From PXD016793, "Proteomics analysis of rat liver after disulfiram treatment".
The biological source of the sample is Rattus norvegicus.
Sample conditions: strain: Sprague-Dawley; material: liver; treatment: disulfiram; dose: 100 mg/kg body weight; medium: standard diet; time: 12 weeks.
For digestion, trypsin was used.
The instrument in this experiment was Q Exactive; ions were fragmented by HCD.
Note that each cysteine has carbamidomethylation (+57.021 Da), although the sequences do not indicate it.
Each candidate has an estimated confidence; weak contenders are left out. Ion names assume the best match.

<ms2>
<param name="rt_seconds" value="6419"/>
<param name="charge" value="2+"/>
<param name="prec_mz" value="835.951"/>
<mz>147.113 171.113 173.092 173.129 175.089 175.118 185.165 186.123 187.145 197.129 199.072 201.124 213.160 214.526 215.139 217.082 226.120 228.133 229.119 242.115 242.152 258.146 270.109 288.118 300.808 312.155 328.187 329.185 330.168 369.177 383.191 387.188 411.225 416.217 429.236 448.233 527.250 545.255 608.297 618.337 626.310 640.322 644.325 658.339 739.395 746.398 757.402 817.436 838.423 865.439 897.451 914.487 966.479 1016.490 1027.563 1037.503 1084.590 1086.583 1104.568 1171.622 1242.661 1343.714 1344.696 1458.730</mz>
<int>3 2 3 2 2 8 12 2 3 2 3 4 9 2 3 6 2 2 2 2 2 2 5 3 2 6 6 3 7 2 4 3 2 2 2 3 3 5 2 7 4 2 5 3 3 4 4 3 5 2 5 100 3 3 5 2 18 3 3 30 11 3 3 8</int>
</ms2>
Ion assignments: 171.113 [GL internal], 173.092 [TA internal], 175.118 [y1+], 185.165 [a2+], 199.072 [DT-H2O internal], 201.124 [LD-CO internal], 213.160 [b2+], 217.082 [DT internal], 229.119 [LD internal], 258.146 [SGL internal], 270.109 [DTA-H2O internal], 288.118 [DTA internal], 312.155 [LDT-H2O internal], 328.187 [b3+], 330.168 [LDT internal], 411.225 [b4-H2O+], 429.236 [b4+], 448.233 [y3+], 618.337 [y5+], 626.310 [b7-H2O+], 644.325 [b7+], 739.395 [b8-H2O+], 746.398 [y6+], 757.402 [b8+], 817.436 [y7+], 897.451 [y8-NH3+], 914.487 [y8+], 1027.563 [y9+], 1084.590 [y10+], 1171.622 [y11+], 1242.661 [y12+], 1343.714 [y13+], 1458.730 [y14+]
Sequence: VLDTASGLPAQGLCLR 99%
Elemental formula: C71H123N21O23S | Calculated mass: 1669.8821 Da | Share of listed intensity explained: 79% | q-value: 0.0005 | Measured neutral mass: 1669.887 Da